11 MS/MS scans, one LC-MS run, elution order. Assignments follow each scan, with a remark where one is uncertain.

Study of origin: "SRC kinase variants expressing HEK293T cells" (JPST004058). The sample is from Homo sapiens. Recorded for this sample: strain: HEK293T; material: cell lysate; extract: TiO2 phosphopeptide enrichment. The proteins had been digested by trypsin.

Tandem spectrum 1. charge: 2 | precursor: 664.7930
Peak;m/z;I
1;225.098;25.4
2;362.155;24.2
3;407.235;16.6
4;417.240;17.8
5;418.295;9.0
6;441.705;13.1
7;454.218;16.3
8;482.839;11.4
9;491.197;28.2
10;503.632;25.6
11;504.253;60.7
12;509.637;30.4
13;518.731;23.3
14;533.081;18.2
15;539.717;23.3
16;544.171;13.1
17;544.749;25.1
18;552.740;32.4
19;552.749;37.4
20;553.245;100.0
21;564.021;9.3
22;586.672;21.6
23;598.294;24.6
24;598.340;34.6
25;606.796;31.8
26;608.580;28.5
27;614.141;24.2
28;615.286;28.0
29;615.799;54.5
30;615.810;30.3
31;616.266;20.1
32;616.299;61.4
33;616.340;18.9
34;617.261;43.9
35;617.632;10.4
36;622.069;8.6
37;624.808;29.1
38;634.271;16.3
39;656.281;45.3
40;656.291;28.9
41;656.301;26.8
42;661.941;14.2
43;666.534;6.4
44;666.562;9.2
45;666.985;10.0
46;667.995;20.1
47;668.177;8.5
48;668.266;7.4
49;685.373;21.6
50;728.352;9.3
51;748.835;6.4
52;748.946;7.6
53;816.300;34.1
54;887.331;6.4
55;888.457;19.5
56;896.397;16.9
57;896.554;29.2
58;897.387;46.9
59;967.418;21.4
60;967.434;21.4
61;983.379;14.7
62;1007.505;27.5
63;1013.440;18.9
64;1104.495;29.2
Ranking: {"SHHANSPT[Phospho]AGAAK": 0.75, "SHHANS[Phospho]PTAGAAK": 0.25}
The fragments leave the site open.
What each peak is (first sequence): 417.240 is y5, 896.397 is y9, 967.418 is y10, 1104.495 is y11, 552.749 is y11(2+), 225.098 is b2, 362.155 is b3, 634.271 is b6, 983.379 is b9, 616.266 is b6-H2O, 1013.440 is b11-H3PO4, 615.799 is precursor-H3PO4(2+), 656.281 is precursor-NH3(2+), 616.299 is precursor-H3PO4(2+) isotope

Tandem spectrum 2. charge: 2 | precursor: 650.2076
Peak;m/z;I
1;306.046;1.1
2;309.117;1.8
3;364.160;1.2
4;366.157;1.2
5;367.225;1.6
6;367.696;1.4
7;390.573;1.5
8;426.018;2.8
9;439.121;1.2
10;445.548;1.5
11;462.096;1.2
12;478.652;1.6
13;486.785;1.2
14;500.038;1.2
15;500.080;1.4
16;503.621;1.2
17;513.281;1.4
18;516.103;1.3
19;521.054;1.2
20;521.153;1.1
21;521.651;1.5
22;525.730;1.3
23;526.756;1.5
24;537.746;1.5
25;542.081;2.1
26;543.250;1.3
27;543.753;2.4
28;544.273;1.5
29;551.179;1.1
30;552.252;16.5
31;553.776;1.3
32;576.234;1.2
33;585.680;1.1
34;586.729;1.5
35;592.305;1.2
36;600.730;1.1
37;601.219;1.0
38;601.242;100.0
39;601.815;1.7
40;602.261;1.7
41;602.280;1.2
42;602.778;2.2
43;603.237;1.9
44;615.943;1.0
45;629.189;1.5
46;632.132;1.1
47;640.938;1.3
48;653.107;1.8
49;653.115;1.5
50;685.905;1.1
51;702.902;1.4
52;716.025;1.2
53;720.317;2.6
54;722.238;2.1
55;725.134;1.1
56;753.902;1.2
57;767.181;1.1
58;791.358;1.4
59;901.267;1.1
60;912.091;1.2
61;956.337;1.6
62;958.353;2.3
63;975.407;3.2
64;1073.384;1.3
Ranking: {"NC[Carbamidomethyl]S[Phospho]ASTS[Phospho]QER": 0.20, "NC[Carbamidomethyl]S[Phospho]AST[Phospho]SQER": 0.10, "NC[Carbamidomethyl]SAS[Phospho]TS[Phospho]QER": 0.10, "NC[Carbamidomethyl]S[Phospho]AS[Phospho]TSQER": 0.10, "other": 0.50}
The fragments leave the site open.
What each peak is (first sequence): 602.280 is y5-H3PO4, 601.219 is precursor-H3PO4(2+)

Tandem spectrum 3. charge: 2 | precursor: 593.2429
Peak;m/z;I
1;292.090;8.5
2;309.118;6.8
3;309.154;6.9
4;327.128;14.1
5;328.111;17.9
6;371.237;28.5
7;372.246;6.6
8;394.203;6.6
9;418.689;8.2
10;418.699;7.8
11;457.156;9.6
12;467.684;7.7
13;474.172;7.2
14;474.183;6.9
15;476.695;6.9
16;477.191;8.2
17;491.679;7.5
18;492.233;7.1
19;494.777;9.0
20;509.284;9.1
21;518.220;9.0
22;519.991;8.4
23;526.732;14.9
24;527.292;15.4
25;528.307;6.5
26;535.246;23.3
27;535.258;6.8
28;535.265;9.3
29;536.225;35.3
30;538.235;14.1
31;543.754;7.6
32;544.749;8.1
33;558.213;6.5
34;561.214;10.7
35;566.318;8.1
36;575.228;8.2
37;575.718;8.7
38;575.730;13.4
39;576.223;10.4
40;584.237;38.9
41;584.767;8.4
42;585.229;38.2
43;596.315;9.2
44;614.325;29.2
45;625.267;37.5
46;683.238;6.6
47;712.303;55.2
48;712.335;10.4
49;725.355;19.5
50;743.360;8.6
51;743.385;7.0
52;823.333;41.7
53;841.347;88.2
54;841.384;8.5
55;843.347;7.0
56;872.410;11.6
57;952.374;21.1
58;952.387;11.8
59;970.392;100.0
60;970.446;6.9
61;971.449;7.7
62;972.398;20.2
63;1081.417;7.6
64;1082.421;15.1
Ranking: {"NTEESSS[Phospho]PVR": 0.98}
What each peak is: 371.237 is y3, 538.235 is y4, 625.267 is y5, 712.303 is y6, 841.347 is y7, 970.392 is y8, 536.225 is y9(2+), 474.183 is b4, 561.214 is b5, 527.292 is y5-H3PO4, 614.325 is y6-H3PO4, 743.360 is y7-H3PO4, 823.333 is y7-H2O, 872.410 is y8-H3PO4, 952.374 is y8-H2O, 476.695 is y8-H2O(2+), 477.191 is y8-NH3(2+), 327.128 is b3-H2O, 328.111 is b3-NH3, 457.156 is b4-NH3, 584.237 is precursor-H2O(2+)

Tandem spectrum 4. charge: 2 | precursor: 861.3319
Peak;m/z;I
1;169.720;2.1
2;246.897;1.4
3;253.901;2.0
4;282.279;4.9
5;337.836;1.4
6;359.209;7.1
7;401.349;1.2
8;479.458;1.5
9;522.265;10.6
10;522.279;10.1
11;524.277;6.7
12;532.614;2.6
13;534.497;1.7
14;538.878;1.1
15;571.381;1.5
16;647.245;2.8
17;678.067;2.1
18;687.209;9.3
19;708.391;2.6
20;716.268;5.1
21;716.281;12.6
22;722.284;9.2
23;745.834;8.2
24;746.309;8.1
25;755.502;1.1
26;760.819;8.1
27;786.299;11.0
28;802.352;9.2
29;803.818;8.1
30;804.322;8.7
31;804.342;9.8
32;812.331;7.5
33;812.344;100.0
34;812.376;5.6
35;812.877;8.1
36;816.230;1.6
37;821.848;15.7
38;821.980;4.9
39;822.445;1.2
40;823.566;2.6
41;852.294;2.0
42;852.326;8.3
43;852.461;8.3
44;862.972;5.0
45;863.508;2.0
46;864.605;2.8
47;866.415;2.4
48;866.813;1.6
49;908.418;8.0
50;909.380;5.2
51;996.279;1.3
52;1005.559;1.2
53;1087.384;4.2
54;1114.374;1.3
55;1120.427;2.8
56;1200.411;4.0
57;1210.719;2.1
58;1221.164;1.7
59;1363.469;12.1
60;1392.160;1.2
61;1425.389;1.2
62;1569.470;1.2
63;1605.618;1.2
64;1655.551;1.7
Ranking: {"DYGHSSS[Phospho]RDDYPSR": 0.70, "DYGHS[Phospho]SSRDDYPSR": 0.05, "DY[Phospho]GHSSSRDDYPSR": 0.05, "other": 0.20}
The fragments leave the site open.
What each peak is (first sequence): 359.209 is y3, 522.265 is y4, 908.418 is y7, 722.284 is y12(2+), 803.818 is y13(2+), 647.245 is b6, 1200.411 is b10, 1363.469 is b11, 716.268 is b7-H3PO4, 812.344 is precursor-H3PO4(2+), 852.326 is precursor-H2O(2+), 804.322 is y13(2+) isotope

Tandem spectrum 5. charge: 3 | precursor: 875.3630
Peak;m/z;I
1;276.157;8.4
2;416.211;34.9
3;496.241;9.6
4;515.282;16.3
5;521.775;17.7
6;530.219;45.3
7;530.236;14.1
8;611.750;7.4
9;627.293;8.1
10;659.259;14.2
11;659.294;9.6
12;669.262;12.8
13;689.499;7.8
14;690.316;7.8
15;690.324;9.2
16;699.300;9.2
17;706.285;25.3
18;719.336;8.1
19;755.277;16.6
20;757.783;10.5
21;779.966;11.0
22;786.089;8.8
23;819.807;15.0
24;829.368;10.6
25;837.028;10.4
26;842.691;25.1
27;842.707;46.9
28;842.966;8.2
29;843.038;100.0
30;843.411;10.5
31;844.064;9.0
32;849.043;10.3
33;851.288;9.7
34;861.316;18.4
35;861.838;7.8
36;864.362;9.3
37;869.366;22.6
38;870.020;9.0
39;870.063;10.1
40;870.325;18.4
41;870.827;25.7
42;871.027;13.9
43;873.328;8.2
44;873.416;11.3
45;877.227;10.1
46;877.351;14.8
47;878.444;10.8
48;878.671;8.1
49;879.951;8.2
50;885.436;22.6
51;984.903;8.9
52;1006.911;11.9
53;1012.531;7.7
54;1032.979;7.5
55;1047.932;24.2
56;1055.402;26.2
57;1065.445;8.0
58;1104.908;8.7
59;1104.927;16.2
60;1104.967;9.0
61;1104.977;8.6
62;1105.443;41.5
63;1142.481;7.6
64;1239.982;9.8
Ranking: {"REEDEPEERS[Phospho]GDETPGSEVPGDK": 0.90}
What each peak is: 416.211 is y4, 515.282 is y5, 885.436 is y9, 1047.932 is y19(2+), 1105.443 is y20(2+), 530.219 is b4, 659.259 is b5, 669.262 is b10(2+), 755.277 is b12(2+), 819.807 is b13(2+), 870.325 is b14(2+), 1055.402 is b18(2+), 1104.927 is b19(2+), 627.293 is y6-NH3, 861.838 is y16-NH3(2+), 706.285 is b12-H3PO4(2+), 861.316 is b14-H2O(2+), 842.707 is precursor-H3PO4(3+), 869.366 is precursor-H2O(3+), 843.038 is precursor-H3PO4(3+) isotope, 870.827 is b14(2+) isotope

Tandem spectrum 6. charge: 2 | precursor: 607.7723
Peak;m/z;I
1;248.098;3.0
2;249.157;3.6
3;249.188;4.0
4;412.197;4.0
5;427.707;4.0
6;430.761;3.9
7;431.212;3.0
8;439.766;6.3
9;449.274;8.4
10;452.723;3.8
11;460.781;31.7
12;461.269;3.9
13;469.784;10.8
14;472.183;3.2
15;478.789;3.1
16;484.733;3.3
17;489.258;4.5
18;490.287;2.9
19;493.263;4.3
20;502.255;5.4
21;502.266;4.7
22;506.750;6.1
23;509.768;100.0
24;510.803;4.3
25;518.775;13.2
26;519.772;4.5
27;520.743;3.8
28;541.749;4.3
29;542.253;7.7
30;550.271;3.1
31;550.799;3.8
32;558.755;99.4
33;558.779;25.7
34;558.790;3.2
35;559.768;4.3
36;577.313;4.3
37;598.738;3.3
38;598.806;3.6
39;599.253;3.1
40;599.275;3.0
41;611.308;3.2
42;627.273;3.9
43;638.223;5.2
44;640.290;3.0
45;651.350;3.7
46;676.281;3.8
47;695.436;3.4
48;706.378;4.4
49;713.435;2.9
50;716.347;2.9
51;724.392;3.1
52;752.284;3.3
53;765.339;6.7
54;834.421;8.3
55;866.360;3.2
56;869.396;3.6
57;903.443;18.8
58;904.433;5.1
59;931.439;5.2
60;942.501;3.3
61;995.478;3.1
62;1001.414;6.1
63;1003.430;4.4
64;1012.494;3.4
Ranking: {"NVS[Phospho]QESLETK": 0.99}
What each peak is: 490.287 is y4, 577.313 is y5, 834.421 is y7, 1001.414 is y8, 638.223 is b5, 903.443 is y8-H3PO4, 541.749 is y9-H2O(2+), 627.273 is b6-H3PO4, 869.396 is b8-H3PO4, 558.779 is precursor-H3PO4(2+), 599.253 is precursor-NH3(2+)

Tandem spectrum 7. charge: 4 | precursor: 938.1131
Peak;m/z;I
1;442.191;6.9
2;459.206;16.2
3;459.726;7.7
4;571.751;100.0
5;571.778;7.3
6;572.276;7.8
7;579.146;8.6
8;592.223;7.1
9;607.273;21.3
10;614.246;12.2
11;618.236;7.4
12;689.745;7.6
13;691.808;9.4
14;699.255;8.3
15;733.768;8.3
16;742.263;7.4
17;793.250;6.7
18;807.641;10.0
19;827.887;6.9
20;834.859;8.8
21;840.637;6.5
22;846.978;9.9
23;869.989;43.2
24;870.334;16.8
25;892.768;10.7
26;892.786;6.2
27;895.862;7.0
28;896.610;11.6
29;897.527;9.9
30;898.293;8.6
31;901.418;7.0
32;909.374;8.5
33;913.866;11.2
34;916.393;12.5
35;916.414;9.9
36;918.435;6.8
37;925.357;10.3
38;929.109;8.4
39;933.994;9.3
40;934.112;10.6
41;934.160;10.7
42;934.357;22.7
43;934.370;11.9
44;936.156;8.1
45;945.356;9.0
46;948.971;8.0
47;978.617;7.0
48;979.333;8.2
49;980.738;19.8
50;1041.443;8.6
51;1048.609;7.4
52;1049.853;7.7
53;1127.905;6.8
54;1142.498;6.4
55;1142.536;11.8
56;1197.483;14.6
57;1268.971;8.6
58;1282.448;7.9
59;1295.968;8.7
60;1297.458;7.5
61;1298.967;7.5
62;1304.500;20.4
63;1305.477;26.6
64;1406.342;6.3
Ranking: {"QRS[Phospho]DDESPSTSSGSS[Phospho]DADQRDPAAPEPEEQEER": 0.05, "QRSDDES[Phospho]PSTSSGSS[Phospho]DADQRDPAAPEPEEQEER": 0.05, "QRS[Phospho]DDESPSTSSGS[Phospho]SDADQRDPAAPEPEEQEER": 0.05, "QRS[Phospho]DDESPSTS[Phospho]SGSSDADQRDPAAPEPEEQEER": 0.05, "other": 0.80}
The fragments leave the site open.
What each peak is (first sequence): 916.393 is y7, 1142.498 is y9, 571.751 is y9(2+), 607.273 is y10(2+), 1041.443 is y18(2+), 898.293 is b7, 592.223 is b10(2+), 1268.971 is b23(2+), 1304.500 is b24(2+), 869.989 is b24(3+), 945.356 is b26(3+), 793.250 is b6-H2O, 699.255 is b13-NH3(2+), 742.263 is b14-H2O(2+), 1295.968 is b24-NH3(2+)

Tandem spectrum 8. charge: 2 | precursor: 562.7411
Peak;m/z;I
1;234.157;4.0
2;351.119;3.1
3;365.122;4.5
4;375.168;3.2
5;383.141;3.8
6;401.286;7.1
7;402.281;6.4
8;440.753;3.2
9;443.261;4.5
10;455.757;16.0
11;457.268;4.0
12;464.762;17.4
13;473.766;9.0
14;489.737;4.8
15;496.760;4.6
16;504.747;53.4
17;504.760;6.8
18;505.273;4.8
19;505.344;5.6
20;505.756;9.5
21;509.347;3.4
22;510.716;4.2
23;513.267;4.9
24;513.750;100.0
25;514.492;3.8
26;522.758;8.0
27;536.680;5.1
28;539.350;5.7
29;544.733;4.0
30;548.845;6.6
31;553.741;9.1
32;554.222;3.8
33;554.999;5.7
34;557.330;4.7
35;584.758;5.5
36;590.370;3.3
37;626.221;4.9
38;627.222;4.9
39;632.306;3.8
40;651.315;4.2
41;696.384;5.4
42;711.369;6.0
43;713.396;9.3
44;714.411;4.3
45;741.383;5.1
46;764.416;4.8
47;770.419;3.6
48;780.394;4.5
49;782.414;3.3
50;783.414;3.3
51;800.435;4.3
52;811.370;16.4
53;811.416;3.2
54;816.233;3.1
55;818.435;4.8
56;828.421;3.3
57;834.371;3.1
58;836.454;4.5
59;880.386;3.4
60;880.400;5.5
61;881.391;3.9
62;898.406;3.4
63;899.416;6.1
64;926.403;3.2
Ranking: {"KSS[Phospho]SSS[Phospho]LLR": 0.35, "KSS[Phospho]S[Phospho]SSLLR": 0.15, "KSS[Phospho]SS[Phospho]SLLR": 0.10, "KSSS[Phospho]SS[Phospho]LLR": 0.10, "other": 0.30}
The fragments leave the site open.
What each peak is (first sequence): 401.286 is y3, 557.330 is y5-H3PO4, 811.370 is y7-H3PO4, 898.406 is y8-H3PO4, 365.122 is b3-H2O, 626.221 is b6-H3PO4, 513.750 is precursor-H3PO4(2+), 553.741 is precursor-H2O(2+), 554.222 is precursor-NH3(2+)

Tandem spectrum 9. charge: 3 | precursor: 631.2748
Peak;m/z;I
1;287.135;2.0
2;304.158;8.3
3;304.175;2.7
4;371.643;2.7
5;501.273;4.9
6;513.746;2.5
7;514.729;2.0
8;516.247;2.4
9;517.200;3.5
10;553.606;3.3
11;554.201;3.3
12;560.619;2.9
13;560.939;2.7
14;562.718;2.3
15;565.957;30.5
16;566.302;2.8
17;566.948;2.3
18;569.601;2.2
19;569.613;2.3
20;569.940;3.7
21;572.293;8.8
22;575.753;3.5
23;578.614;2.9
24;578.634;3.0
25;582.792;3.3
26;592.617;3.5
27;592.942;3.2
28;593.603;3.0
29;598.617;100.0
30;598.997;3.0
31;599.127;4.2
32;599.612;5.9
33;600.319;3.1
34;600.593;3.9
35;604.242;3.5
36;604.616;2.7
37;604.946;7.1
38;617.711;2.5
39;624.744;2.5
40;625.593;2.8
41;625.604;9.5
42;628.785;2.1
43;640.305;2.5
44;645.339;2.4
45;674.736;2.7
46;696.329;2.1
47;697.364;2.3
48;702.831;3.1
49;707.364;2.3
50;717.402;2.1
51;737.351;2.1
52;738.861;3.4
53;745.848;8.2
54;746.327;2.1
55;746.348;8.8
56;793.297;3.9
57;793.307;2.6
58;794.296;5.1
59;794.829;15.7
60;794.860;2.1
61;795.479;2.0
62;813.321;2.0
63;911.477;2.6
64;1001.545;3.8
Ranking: {"DRES[Phospho]RS[Phospho]PFLKPDER": 0.90}
What each peak is: 304.158 is y2, 516.247 is y4, 1001.545 is y8, 501.273 is y8(2+), 746.327 is y11(2+), 624.744 is b9(2+), 794.829 is b12(2+), 287.135 is y2-NH3, 793.297 is b6-H3PO4, 575.753 is b9-H3PO4(2+), 745.848 is b12-H3PO4(2+), 598.617 is precursor-H3PO4(3+), 625.604 is precursor-NH3(3+), 746.348 is b12-H3PO4(2+) isotope

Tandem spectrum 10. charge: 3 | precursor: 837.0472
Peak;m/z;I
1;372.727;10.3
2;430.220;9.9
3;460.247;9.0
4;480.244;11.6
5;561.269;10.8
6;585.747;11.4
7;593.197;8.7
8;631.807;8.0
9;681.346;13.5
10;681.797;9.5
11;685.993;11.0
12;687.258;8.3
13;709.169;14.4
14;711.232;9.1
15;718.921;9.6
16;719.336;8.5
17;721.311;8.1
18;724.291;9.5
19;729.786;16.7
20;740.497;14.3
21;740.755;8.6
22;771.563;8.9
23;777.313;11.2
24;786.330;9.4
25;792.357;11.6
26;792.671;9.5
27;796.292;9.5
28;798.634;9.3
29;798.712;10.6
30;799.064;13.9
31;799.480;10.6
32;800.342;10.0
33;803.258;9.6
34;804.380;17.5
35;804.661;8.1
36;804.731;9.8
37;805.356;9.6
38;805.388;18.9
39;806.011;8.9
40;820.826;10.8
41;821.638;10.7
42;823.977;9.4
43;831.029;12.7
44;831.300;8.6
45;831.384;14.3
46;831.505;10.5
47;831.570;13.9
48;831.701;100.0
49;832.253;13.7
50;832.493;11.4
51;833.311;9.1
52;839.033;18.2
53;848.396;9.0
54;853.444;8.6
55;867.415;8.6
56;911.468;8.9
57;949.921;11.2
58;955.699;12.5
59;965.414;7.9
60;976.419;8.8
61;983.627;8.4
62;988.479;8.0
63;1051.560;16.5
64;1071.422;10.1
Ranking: {"QEARS[Phospho]DKS[Phospho]PDLAPTPAPQSTPR": 0.60, "other": 0.40}
What each peak is: 460.247 is y4, 853.444 is y8, 1051.560 is y10, 729.786 is b12(2+), 804.380 is precursor-H3PO4(3+), 831.029 is precursor-H2O(3+)

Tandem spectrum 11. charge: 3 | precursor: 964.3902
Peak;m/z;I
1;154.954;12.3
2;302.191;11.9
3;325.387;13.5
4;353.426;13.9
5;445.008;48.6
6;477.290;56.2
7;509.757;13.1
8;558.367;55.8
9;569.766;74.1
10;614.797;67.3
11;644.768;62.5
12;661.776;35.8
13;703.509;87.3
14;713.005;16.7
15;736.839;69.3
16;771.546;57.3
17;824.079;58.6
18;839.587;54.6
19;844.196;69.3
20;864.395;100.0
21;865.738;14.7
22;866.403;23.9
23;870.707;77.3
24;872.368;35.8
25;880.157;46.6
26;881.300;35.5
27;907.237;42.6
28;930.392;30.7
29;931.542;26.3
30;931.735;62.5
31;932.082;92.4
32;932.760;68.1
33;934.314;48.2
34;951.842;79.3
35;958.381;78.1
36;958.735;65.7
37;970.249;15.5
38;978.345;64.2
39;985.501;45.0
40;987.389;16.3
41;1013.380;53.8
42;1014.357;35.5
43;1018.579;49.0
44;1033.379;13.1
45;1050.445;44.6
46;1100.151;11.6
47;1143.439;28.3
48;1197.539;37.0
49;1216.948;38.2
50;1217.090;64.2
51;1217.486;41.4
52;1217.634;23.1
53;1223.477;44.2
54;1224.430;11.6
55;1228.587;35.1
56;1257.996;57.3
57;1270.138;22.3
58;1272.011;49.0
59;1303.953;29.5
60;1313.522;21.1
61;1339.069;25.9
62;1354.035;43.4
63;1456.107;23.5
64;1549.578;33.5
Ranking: {"ALFKPPEDSQDDESDS[Phospho]DAEEEQTTK": 0.45, "ALFKPPEDSQDDES[Phospho]DSDAEEEQTTK": 0.45, "other": 0.10}
The fragments leave the site open.
What each peak is (first sequence): 864.395 is y7, 1354.035 is y23(2+), 985.501 is b9, 1228.587 is b11, 614.797 is b11(2+), 736.839 is b13(2+), 1143.439 is b20(2+), 881.300 is y15-NH3(2+), 872.368 is b16-H3PO4(2+), 1313.522 is b23-H2O(2+), 931.735 is precursor-H3PO4(3+), 958.381 is precursor-H2O(3+)